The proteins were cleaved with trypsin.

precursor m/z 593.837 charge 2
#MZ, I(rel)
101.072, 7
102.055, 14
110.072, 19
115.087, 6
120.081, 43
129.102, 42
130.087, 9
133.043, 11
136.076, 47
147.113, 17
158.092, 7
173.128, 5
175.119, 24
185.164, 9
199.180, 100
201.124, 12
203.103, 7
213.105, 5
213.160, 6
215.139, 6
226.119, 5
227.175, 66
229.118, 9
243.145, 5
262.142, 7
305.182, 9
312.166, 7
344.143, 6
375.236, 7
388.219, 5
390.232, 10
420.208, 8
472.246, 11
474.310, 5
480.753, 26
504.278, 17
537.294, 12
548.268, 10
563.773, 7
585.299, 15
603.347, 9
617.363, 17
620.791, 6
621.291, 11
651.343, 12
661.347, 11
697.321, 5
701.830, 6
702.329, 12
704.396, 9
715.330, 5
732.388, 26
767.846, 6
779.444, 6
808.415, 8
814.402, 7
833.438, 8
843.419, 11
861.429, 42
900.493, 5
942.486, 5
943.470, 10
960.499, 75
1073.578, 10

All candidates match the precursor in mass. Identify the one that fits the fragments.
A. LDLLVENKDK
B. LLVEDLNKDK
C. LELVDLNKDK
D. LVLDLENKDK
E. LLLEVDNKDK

Candidate B, LLVEDLNKDK.

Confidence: 99%
What each peak is: 147.113: y1, 262.142: y2, 390.232: y3, 504.278: y4, 617.363: y5, 732.388: y6, 861.429: y7, 960.499: y8, 480.753: y8²⁺, 1073.578: y9, 537.294: y9²⁺, 227.175: b2, 129.102: y1-H2O, 130.087: y1-NH3, 843.419: y7-H2O, 942.486: y8-H2O, 943.470: y8-NH3, 472.246: y8-NH3²⁺, 199.180: a2, 185.164: LV-CO internal, 201.124: VE-CO internal, 213.160: LV internal, 229.118: VE internal, 243.145: NK internal, 344.143: VED internal, 102.055: imm E